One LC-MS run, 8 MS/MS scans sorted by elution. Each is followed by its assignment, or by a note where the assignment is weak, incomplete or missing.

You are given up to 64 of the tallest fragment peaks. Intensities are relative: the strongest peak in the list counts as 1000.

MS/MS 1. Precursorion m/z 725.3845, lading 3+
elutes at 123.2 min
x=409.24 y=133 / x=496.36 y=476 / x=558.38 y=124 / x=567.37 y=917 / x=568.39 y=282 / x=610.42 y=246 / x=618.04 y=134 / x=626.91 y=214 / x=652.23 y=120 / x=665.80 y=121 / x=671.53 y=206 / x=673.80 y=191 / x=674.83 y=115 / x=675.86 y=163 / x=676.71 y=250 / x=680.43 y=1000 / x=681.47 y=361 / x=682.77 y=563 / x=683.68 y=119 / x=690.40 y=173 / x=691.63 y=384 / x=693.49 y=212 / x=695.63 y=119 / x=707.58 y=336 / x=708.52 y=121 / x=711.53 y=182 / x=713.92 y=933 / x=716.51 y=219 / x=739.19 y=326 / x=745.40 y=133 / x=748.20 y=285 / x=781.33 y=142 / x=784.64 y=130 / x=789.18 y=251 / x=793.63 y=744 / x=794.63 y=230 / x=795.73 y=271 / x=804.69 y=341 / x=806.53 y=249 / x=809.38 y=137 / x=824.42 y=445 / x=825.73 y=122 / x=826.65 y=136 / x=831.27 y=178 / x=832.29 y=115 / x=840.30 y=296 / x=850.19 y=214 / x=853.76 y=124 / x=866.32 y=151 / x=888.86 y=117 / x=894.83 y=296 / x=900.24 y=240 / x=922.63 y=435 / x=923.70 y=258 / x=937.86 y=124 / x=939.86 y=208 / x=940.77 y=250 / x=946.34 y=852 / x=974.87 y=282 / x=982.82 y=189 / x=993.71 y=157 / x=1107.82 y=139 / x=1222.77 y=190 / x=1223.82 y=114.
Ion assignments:
409.24 → y3
496.36 → y4
567.37 → y5
680.43 → y6
793.63 → y7
922.63 → y8
993.71 → y9
1222.77 → y11
675.86 → y12^2+
789.18 → y14^2+
853.76 → y15^2+
946.34 → y17^2+
711.53 → b6
824.42 → b7
626.91 → b11^2+
691.63 → b12^2+
748.20 → b13^2+
804.69 → b14^2+
840.30 → b15^2+
806.53 → b7-H2O
618.04 → b11-H2O^2+
739.19 → b13-H2O^2+
568.39 → y5 M+1
681.47 → y6 M+1
794.63 → y7 M+1
923.70 → y8 M+1
1223.82 → y11 M+1
Plausible peptides:
1) [+26.0157]-EKANELLKDNAELIASFSR 55%
Observed mass: 2173.132 Da

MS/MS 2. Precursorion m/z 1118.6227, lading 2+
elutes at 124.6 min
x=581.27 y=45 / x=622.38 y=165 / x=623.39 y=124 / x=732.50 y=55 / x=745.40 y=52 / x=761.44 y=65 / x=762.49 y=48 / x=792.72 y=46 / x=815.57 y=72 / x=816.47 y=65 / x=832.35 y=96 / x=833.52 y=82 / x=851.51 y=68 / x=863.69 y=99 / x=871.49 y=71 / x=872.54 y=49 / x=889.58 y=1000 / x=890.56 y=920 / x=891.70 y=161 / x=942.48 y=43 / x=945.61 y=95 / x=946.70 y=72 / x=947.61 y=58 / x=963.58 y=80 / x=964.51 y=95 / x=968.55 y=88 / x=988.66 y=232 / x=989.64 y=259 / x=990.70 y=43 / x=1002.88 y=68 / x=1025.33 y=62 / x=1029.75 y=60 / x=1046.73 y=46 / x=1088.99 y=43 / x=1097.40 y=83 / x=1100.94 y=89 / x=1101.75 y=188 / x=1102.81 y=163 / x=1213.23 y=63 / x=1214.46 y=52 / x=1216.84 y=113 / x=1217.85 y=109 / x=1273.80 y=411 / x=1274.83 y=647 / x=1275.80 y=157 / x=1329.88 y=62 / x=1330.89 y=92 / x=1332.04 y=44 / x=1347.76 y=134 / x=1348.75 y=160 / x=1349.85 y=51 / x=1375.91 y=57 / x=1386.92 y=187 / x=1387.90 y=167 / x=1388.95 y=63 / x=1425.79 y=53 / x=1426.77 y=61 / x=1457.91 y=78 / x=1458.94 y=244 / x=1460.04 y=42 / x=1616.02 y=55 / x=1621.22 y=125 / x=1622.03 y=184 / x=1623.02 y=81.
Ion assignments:
622.38 → y5
889.58 → y8
988.66 → y9
1101.75 → y10
1216.84 → y11
1273.80 → y12
1386.92 → y13
1457.91 → y14
963.58 → b9
1347.76 → b13
871.49 → y8-H2O
761.44 → b7-H2O
832.35 → b8-H2O
945.61 → b9-H2O
1329.88 → b13-H2O
1426.77 → b14-H2O
1102.81 → y10 M+1
1217.85 → y11 M+1
1387.90 → y13 M+1
Plausible peptides:
1) TSISNIYAIGDIVPGLPLAH[+57.0215]K 65%
Observed mass: 2235.231 Da

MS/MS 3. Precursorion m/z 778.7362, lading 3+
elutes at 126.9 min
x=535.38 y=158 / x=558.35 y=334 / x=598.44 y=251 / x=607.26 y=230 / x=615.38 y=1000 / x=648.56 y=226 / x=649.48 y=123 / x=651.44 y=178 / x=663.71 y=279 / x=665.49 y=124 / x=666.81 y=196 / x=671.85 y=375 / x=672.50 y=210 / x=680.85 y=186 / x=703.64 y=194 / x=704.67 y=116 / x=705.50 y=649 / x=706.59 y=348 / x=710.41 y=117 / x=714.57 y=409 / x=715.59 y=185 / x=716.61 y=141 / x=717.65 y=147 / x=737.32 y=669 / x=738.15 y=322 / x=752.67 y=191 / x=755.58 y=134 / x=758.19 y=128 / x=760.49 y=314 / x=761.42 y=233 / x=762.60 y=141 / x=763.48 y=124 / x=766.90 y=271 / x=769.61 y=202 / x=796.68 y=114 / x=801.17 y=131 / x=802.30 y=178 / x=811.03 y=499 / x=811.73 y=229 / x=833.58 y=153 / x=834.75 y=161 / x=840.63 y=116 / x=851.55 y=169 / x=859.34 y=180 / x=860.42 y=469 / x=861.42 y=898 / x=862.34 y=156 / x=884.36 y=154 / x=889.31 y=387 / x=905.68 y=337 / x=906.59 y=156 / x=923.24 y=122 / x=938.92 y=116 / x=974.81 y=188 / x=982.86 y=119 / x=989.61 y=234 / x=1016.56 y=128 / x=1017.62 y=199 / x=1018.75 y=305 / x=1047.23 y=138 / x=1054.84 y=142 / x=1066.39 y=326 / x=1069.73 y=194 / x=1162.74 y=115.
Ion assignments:
558.35 → y6
615.38 → y7
714.57 → y8
861.42 → y9
859.34 → b8
535.38 → b10^2+
607.26 → b12^2+
737.32 → b14^2+
811.03 → b15^2+
860.42 → b16^2+
889.31 → b17^2+
1016.56 → b20^2+
1066.39 → b21^2+
598.44 → b12-H2O^2+ or y7-NH3
715.59 → y8 M+1
862.34 → y9 M+1
Plausible peptides:
1) [+26.0157]-AGFDDGNRPIGSFLFVGPTGVGK 50%
Observed mass: 2333.187 Da

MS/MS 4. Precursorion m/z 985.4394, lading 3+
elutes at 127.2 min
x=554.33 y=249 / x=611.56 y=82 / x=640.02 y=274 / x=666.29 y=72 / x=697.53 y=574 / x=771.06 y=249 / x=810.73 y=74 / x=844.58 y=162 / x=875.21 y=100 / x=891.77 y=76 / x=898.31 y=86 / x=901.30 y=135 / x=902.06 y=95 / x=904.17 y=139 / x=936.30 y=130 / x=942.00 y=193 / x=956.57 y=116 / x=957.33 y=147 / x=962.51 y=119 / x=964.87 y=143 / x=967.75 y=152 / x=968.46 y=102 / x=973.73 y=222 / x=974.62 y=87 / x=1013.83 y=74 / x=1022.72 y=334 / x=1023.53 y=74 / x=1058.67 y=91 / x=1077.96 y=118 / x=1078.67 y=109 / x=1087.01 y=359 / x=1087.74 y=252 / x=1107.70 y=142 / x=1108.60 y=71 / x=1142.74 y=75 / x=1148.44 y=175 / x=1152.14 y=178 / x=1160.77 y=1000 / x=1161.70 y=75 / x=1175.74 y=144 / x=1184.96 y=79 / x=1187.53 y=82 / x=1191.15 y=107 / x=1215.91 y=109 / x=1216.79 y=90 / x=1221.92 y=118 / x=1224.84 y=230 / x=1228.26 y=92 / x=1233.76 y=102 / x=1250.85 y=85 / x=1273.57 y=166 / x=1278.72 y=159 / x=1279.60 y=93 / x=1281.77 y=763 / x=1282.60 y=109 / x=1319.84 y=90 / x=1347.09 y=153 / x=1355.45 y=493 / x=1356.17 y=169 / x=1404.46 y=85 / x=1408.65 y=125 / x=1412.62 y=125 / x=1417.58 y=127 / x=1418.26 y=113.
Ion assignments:
1107.70 → y10
554.33 → y10^2+
1278.72 → y12
640.02 → y12^2+
697.53 → y13^2+
771.06 → y14^2+
844.58 → y15^2+
901.30 → y16^2+
1022.72 → y18^2+
1087.01 → y19^2+
1160.77 → y20^2+
1224.84 → y21^2+
1281.77 → y22^2+
1355.45 → y23^2+
1412.62 → y24^2+
942.00 → y24^3+
1319.84 → b22^2+
1404.46 → b24^2+
1108.60 → y10 M+1
1279.60 → y12 M+1
Plausible peptides:
1) MNFNQFENQNFFN[+0.9840]GNPSDTFKDLGK 85%
2) MNFNQFENQNFFNGN[+0.9840]PSDTFKDLGK 5%
These differ only in where the modification sits.
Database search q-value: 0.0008; Observed mass: 2953.296 Da; Residues whose order the peaks leave open: N8-Q9, G14-N15, P16-D22, L23-G24

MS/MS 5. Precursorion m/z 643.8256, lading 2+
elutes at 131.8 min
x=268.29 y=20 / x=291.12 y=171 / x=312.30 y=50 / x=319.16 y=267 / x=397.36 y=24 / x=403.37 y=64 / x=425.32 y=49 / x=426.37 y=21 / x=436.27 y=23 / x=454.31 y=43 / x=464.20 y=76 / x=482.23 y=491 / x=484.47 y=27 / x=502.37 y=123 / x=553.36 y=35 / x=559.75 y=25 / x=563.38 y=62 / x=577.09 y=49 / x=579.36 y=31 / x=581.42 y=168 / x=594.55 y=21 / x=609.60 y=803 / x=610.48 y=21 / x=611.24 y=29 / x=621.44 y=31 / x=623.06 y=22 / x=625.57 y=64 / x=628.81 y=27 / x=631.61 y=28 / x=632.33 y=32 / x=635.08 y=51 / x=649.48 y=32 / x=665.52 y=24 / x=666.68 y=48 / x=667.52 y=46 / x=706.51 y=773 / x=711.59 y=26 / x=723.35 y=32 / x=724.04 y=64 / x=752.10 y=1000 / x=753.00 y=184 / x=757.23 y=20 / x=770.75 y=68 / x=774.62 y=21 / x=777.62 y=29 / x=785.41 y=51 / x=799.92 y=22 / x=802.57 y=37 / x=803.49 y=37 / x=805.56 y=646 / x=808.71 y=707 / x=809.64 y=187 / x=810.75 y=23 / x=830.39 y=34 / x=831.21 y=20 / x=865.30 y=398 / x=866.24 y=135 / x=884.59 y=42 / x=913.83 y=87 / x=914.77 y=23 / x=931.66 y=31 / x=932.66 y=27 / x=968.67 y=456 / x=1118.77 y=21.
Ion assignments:
403.37 → y3
502.37 → y4
649.48 → y5
706.51 → y6
805.56 → y7
968.67 → y8
319.16 → b2
482.23 → b3
581.42 → b4
785.41 → b6
884.59 → b7
484.47 → y4-H2O
464.20 → b3-H2O
563.38 → b4-H2O
291.12 → a2
454.31 → a3
553.36 → a4
Plausible peptides:
1) [+26.0157]-EYYVGFVIDR 50%
Observed mass: 1285.637 Da

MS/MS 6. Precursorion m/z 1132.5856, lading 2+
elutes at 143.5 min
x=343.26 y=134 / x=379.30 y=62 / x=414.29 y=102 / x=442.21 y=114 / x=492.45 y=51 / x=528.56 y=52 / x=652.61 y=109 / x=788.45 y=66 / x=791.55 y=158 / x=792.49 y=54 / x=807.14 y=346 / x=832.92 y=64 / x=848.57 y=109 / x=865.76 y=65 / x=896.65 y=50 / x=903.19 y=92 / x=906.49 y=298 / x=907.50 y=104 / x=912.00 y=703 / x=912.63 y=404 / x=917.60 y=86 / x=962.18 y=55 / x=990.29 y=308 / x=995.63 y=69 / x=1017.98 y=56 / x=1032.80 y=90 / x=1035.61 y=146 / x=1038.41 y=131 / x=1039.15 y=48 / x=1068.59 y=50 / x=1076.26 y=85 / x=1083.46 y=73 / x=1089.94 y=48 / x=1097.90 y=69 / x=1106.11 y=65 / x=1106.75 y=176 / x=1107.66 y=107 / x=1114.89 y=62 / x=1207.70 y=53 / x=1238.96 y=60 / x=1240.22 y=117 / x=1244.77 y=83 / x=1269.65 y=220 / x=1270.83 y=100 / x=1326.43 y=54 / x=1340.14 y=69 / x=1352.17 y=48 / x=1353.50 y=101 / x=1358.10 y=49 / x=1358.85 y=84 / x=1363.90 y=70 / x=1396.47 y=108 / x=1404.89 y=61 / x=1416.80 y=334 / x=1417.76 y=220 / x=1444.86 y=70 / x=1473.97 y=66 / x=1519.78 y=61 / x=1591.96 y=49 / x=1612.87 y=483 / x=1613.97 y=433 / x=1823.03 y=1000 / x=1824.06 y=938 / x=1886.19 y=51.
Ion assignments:
379.30 → y3
492.45 → y4
791.55 → y7
906.49 → y8
1035.61 → y9
1106.75 → y10
1269.65 → y11
1416.80 → y12
1612.87 → y14
807.14 → y14^2+
1823.03 → y16
912.00 → y16^2+
990.29 → y18^2+
343.26 → b3
442.21 → b4
652.61 → b6
848.57 → b8
995.63 → b9
1358.85 → b12
1473.97 → b13
1886.19 → b17
903.19 → y16-H2O^2+
414.29 → a4
792.49 → y7 M+1
907.50 → y8 M+1
1107.66 → y10 M+1
1270.83 → y11 M+1
1417.76 → y12 M+1
1613.97 → y14 M+1
1824.06 → y16 M+1
Plausible peptides:
1) VWGVPLPVFYAEN[+0.9840]GEIIMTK 98%
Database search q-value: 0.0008; Observed mass: 2263.157 Da; Residues whose order the peaks leave open: V1-W2, P5-L6, P7-V8, G14-I16, M18-K20

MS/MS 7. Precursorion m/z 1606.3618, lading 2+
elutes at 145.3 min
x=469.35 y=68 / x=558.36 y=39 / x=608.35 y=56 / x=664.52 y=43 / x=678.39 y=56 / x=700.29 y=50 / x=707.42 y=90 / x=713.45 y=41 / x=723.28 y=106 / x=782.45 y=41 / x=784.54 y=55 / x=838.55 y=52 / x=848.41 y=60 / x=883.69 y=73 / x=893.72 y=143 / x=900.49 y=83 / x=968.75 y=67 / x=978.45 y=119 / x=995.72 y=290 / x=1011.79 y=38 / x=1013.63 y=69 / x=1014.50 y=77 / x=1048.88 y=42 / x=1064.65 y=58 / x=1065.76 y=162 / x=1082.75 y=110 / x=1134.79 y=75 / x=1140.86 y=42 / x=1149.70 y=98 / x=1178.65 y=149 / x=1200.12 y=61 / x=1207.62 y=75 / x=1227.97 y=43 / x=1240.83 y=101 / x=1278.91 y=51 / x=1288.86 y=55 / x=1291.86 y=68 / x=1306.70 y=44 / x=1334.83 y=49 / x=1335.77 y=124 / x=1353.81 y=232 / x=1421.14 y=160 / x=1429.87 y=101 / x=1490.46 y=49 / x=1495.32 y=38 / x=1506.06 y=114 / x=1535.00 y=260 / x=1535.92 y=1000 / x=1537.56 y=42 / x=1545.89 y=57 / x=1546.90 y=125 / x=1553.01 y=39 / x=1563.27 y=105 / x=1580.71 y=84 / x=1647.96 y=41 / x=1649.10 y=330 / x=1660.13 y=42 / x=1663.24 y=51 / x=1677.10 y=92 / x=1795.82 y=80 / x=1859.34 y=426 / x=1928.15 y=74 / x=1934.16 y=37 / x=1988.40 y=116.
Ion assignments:
723.28 → y6
893.72 → y8
1065.76 → y10
1178.65 → y11
1291.86 → y12
1535.92 → y14
1649.10 → y15
1859.34 → y17
1988.40 → y18
1149.70 → y21^2+
1013.63 → b10
1353.81 → b13
1677.10 → b16
782.45 → b8-H2O
995.72 → b10-H2O
1207.62 → b12-NH3
1335.77 → b13-H2O
1545.89 → b15-H2O
1546.90 → b15-NH3
1660.13 → b16-NH3
1082.75 → a11
Plausible peptides:
1) ITQGTEGLNVPNEPIIPFIIGDGIGPDIWK[+8.0142] 90%
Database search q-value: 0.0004; Observed mass: 3210.709 Da; Residues whose order the peaks leave open: I1-N9, P11-N12, P14-I15, P17-F18, G21-D22, G23-I24, G25-K30

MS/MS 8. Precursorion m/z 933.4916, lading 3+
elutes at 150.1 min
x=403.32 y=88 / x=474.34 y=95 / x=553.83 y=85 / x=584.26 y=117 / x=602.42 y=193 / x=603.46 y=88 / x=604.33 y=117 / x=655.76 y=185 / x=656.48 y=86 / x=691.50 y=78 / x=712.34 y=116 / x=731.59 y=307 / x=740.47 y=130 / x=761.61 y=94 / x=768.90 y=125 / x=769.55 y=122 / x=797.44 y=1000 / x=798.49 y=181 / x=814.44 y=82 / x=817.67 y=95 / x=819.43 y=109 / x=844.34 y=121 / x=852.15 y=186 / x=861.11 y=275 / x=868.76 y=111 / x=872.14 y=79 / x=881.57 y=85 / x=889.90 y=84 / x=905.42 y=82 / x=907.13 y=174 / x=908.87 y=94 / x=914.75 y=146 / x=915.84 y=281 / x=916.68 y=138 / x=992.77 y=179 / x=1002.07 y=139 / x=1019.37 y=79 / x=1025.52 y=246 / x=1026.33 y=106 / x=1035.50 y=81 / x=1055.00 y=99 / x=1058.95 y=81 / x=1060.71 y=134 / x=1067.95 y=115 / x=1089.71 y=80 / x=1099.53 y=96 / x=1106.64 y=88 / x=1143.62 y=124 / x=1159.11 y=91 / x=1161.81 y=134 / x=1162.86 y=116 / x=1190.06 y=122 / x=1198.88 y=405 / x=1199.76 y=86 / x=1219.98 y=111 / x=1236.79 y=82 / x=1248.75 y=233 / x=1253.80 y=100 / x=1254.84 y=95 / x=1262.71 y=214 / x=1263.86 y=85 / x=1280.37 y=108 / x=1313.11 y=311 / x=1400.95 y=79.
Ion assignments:
403.32 → y3
474.34 → y4
602.42 → y5
731.59 → y6
1060.71 → y9
1161.81 → y10
1262.71 → y11
1159.11 → y21^2+
1280.37 → y23^2+
584.26 → b5
797.44 → b7
1106.64 → b10
1253.80 → b11
768.90 → b14^2+
819.43 → b15^2+
1198.88 → b22^2+
1313.11 → b24^2+
1143.62 → y10-H2O
1089.71 → b10-NH3
1236.79 → b11-NH3
861.11 → b16-H2O^2+
1099.53 → b20^2+ or y20-H2O^2+
603.46 → y5 M+1
798.49 → b7 M+1
1162.86 → y10 M+1
1254.84 → b11 M+1
1263.86 → y11 M+1
Plausible peptides:
1) [+26.0157]-VNDQTNVPVIFGILTTESIEQAVER 75%
Observed mass: 2797.453 Da

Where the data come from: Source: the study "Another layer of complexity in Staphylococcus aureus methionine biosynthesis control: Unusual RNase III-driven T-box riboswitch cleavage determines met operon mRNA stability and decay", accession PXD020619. Material from Staphylococcus aureus subsp. aureus str. Newman was analysed. Digestion protease: trypsin. Frag. method: CID. Fragments were measured at unit resolution, so match them within 0.5 m/z.